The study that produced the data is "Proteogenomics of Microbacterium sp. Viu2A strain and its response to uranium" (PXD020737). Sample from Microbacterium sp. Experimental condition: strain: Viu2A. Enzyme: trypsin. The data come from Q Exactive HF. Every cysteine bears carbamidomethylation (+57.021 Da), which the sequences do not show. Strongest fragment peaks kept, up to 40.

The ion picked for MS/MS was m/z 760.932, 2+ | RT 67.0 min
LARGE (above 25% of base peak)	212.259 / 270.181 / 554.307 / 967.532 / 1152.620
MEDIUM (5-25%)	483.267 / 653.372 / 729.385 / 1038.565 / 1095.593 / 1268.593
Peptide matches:
1. LGVVGGAGGSLVAPGGPR 90%
Molecular formula: C66H113N21O20; Theoretical neutral mass: 1519.8471 Da; Intensity explained: 81%; Bond coverage: 8 of 17; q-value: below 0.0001; Order not fixed by the main ion series: L1-V3, G8-L11, P14-R18
Fragment ions: y5 = 483.267; y6 = 554.307; y7 = 653.372; y11 = 967.532; y12 = 1038.565; y13 = 1095.593; y14 = 1152.620; b3 = 270.181